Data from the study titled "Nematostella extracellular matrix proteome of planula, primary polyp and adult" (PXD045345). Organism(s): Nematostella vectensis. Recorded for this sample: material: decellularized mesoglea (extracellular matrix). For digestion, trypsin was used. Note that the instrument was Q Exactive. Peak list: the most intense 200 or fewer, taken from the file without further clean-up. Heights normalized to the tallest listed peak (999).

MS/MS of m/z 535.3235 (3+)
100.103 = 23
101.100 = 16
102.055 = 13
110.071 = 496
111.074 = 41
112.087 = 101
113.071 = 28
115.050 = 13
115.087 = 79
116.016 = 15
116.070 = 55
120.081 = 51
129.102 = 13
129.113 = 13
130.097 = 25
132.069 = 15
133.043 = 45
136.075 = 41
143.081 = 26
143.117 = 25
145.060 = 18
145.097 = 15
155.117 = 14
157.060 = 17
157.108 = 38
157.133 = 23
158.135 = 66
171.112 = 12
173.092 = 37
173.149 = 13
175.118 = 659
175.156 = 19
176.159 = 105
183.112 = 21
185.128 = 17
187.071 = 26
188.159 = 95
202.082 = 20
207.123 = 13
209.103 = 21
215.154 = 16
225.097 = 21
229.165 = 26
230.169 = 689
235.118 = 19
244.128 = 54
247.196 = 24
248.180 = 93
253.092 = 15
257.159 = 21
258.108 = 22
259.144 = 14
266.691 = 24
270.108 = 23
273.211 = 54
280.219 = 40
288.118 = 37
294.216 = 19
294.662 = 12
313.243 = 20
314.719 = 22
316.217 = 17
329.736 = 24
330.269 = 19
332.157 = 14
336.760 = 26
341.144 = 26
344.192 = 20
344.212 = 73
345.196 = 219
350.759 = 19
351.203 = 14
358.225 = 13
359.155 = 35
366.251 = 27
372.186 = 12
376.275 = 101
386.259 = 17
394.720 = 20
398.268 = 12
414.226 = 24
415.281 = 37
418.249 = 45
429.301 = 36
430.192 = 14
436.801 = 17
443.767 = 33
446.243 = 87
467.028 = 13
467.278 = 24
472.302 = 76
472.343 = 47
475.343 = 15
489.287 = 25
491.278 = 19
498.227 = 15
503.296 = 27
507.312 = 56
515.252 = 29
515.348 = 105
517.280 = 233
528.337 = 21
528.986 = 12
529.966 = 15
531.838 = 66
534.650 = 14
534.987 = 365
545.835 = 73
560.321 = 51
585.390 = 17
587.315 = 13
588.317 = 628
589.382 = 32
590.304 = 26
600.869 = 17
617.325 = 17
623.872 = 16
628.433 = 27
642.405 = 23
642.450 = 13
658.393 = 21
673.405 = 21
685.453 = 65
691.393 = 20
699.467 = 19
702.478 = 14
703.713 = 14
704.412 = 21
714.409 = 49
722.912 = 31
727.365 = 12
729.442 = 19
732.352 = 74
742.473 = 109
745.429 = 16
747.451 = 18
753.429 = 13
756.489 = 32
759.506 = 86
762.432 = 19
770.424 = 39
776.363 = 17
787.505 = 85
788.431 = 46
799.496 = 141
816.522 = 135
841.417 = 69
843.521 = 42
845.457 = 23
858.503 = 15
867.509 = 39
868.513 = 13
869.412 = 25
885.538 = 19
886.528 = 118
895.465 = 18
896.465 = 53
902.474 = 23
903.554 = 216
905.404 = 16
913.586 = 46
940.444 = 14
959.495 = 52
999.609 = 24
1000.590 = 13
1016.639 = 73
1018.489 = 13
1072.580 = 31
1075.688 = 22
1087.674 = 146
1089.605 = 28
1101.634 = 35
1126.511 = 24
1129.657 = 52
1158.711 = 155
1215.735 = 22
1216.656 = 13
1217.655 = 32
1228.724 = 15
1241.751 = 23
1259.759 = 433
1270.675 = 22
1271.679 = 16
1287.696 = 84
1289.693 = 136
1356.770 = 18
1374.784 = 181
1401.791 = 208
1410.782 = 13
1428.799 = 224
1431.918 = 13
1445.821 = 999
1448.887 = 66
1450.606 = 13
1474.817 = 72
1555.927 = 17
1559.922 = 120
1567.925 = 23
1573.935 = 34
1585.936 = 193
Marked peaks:
y1 175.118
y2^2 266.691
y4 702.478
y5 759.506
y6 816.522
y7 903.554
y8 1016.639
y9 1087.674
y10 1158.711
y11 1259.759
b1 345.196
b2 446.243
b3 517.280
b4 588.317
b6 788.431
b7 845.457
b8 902.474
b9 959.495
b10 1072.580
y1-H2O 157.108
y2-NH3 515.348
y3-NH3 628.433
y3-NH3^2 314.719
y4-NH3 685.453
y5-NH3 742.473
y6-NH3 799.496
y7-H2O 885.538
y7-NH3 886.528
y7-NH3^2 443.767
y8-NH3 999.609
y11-H2O 1241.751
b6-H2O 770.424
a2 418.249
a3 489.287
a4 560.321
int. SGG 202.082
int. TAA 244.128
int. GGLK(+229.16) 585.390
R-NH3 immonium 112.087
R immonium 129.113
cleaved tag 230.169
Suggested sequence: (+229.16)-DTAALSGGGLK(+229.16)R, probability 0.99
Mods: a TMT 6/10/11-plex tag on the N-terminus and a TMT 6/10/11-plex tag on K11
Elemental formula: C63[13C]8H124N18[15N]2O21
Theoretical neutral mass: 1602.9459 Da
Mass error: +1.7 ppm
Explained intensity: 41%
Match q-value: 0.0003
Precursor neutral mass: 1602.949 Da